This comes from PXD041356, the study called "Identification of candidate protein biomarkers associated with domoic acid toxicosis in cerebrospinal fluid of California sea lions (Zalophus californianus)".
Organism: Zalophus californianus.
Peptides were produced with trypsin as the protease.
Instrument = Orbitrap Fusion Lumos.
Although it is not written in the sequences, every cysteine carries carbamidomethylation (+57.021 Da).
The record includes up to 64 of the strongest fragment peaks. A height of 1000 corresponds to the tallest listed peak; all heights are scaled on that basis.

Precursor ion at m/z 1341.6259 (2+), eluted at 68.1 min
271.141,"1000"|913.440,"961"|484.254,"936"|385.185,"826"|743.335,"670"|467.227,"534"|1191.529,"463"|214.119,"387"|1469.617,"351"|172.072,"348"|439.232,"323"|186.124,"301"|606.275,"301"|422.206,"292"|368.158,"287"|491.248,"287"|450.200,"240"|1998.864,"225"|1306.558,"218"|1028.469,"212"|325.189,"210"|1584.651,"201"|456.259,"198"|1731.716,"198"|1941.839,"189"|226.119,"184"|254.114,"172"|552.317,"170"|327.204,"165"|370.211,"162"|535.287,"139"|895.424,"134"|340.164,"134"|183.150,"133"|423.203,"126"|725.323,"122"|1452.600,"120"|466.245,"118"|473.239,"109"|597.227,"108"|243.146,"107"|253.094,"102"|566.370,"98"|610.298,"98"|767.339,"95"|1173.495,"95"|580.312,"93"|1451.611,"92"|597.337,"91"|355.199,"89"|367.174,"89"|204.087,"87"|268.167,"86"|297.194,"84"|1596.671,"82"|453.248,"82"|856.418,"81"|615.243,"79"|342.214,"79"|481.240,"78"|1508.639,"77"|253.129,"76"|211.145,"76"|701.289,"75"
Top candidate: NGVNVISGPIFDYDYDGLHDTQDK
Estimated probability: 99%
Elemental formula: C118H172N30O42
Precursor error: +4.7 ppm
Share of listed intensity explained: 78%
Bond coverage: 17 of 23
Neutral mass: 2681.237 Da
Stretches of unproven order: N1-G2, G8-I10, T21-K24
Peak identities:
mz,ion
172.072,b2+
183.150,int. PI-CO
186.124,int. VN-CO
211.145,int. PI
214.119,int. VN
243.146,a3+
253.094,int. HD
253.129,b3-H2O+
254.114,b3-NH3+
268.167,int. GPI
271.141,b3+
327.204,int. NVI
355.199,int. ISGP
367.174,b4-H2O+
368.158,b4-NH3+
370.211,int. GVNV
385.185,b4+
423.203,int. DGLH
456.259,a5+
466.245,b5-H2O+
467.227,b5-NH3+
473.239,y4-H2O+
484.254,b5+
491.248,y4+
580.312,b6-NH3+
597.337,b6+
606.275,y5+
725.323,y6-H2O+
743.335,y6+
856.418,y7+
895.424,y8-H2O+
913.440,y8+
1028.469,y9+
1191.529,y10+
1306.558,y11+
1451.611,y12-H2O+
1452.600,y12-NH3+
1469.617,y12+
1584.651,y13+
1731.716,y14+
1998.864,y17+